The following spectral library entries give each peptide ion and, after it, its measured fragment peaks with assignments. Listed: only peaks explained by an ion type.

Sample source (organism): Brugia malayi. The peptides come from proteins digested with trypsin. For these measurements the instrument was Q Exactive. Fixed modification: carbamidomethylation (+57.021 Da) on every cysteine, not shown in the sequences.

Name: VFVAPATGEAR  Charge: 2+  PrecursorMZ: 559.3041
{102.055, 7.57} imm. E
{120.081, 57.96} imm. F
{141.102, 9.72} internal AP-CO
{143.118, 4.19} internal VA-CO
{158.092, 6.36} y1-NH3
{159.076, 3.00} internal TG
{169.061, 2.33} internal GE-H2O
{169.097, 10.68} internal AP
{171.113, 5.61} internal VA
{173.092, 2.77} internal AT
{175.119, 17.08} y1
{187.071, 3.40} internal GE
{219.149, 69.38} a2
{246.156, 16.16} y2
{247.144, 86.28} b2
{288.119, 2.91} internal TGE
{318.181, 4.67} internal FVA
{327.168, 2.38} internal PATG
{342.176, 2.54} y7-H2O(2+)
{346.212, 31.76} b3
{351.182, 22.39} y7(2+)
{386.701, 6.97} y8(2+)
{389.254, 4.14} a4
{417.247, 10.74} b4
{432.220, 4.01} y4
{456.209, 2.39} internal PATGE
{509.768, 3.12} y10(2+)
{533.268, 10.67} y5
{604.304, 7.93} y6
{684.330, 4.85} y7-NH3
{701.357, 100.00} y7
{772.394, 35.06} y8
{871.463, 42.77} y9
Confidence: 0.99

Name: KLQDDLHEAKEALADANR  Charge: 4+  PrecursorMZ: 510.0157
{102.055, 14.44} imm. E
{110.071, 100.00} imm. H
{112.087, 5.09} imm. R-NH3
{158.092, 9.41} y1-NH3
{159.076, 13.05} internal AD-CO
{175.118, 30.77} y1
{186.086, 4.43} internal AN
{187.071, 9.90} internal AD
{251.149, 6.19} internal LH
{267.108, 9.64} internal HE
{272.134, 6.73} y2-NH3
{289.160, 4.18} y2
{343.171, 5.09} y3-NH3
{360.197, 38.58} y3
{380.190, 4.19} internal LHE
{442.224, 6.05} y12(3+)
{472.202, 4.65} internal LQDD
{475.224, 39.93} y4
{479.915, 13.91} y13(3+)
{505.756, 24.74} precursor-NH3(4+)
{506.007, 20.60} precursor-NH3(4+) 13C
{521.609, 4.22} b14(3+)
{546.261, 47.54} y5
{559.948, 5.56} b15(3+)
{600.296, 9.14} b5
{636.982, 7.85} y17(3+)
{654.327, 5.24} b11(2+)
{689.850, 9.17} b12(2+)
{713.379, 4.55} b6
{730.381, 6.36} y7
{859.419, 4.14} y8
Confidence: 0.99

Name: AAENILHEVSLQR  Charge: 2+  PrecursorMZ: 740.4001
{101.071, 23.34} imm. Q
{102.055, 49.41} imm. E
{110.072, 66.94} imm. H
{115.087, 60.02} a2
{143.081, 69.11} b2
{175.119, 100.00} y1
{272.124, 28.83} b3
{315.130, 15.01} internal AEN
{375.199, 21.43} b7(2+)
{380.193, 17.29} internal LHE
{386.167, 29.08} b4
{434.736, 14.97} y7(2+)
{471.256, 14.04} a5
{499.250, 17.74} b5
{503.292, 22.53} y4
{602.361, 41.35} y5
{731.403, 56.98} y6
{731.883, 19.76} precursor-NH3(2+)
{749.391, 17.70} b7
{868.462, 97.08} y7
{981.546, 67.80} y8
Confidence: 0.99

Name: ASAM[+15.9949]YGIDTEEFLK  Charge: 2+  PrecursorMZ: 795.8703
{102.055, 17.74} imm. E
{120.081, 39.28} imm. F
{129.102, 29.88} y1-H2O
{130.086, 37.72} y1-NH3
{131.081, 18.26} a2
{136.075, 32.06} imm. Y
{141.065, 17.54} b2-H2O
{147.112, 59.47} y1
{159.076, 29.91} b2
{199.070, 10.55} internal DT-H2O
{212.102, 100.00} b3-H2O
{217.081, 11.42} internal DT
{219.079, 22.45} internal AM[+15.9949]
{230.112, 38.33} b3
{231.097, 13.98} internal TE
{259.091, 11.94} internal EE
{260.196, 29.03} y2
{283.109, 25.05} internal M[+15.9949]Y-CO
{306.111, 22.20} internal SAM[+15.9949]
{311.104, 16.06} internal M[+15.9949]Y
{313.149, 13.35} b4-CH4SO
{328.112, 12.02} internal DTE-H2O
{346.123, 15.53} internal DTE
{359.137, 13.21} b4-H2O
{377.148, 42.90} b4
{407.263, 32.42} y3
{475.165, 17.96} internal DTEE
{476.213, 9.49} b5-CH4SO
{512.214, 12.70} a5
{536.305, 20.26} y4
{540.209, 13.39} b5
{597.231, 9.58} b6
{716.832, 22.38} y12(2+)
{763.870, 44.51} precursor-CH4SO(2+)
{766.391, 30.37} y6
{786.861, 11.99} precursor-H2O(2+)
{787.360, 14.61} precursor-NH3(2+)
{825.339, 11.72} b8
{881.424, 58.06} y7
{994.500, 31.54} y8
{1051.527, 94.14} y9
{1214.591, 88.18} y10
Confidence: 0.99

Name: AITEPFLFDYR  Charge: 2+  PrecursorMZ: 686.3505
{112.087, 2.92} imm. R-NH3
{120.080, 21.72} imm. F
{136.075, 11.45} imm. Y
{157.133, 75.98} a2
{158.092, 5.80} y1-NH3
{175.118, 16.94} y1
{185.128, 37.28} b2
{187.143, 59.96} internal IT-CO
{197.128, 6.81} internal IT-H2O
{203.102, 12.76} internal TE-CO
{213.086, 9.10} internal TE-H2O
{215.138, 44.43} internal IT
{217.133, 22.45} internal PF-CO
{231.097, 16.81} internal TE
{233.164, 7.38} internal FL-CO
{245.128, 23.23} internal PF
{261.159, 2.84} internal FL
{268.164, 19.79} b3-H2O
{286.175, 15.25} b3
{321.155, 6.20} y2-NH3
{338.181, 61.67} y2
{358.211, 6.50} internal PFL
{397.207, 12.94} b4-H2O
{415.217, 5.14} b4
{453.209, 6.17} y3
{479.243, 35.77} y7(2+)
{600.276, 9.84} y4
{620.304, 3.44} internal PFLFD
{677.341, 4.65} precursor-H2O(2+)
{713.359, 14.48} y5
{860.427, 11.07} y6
{957.479, 100.00} y7
{1086.524, 9.86} y8
{1187.568, 28.91} y9
Confidence: 0.99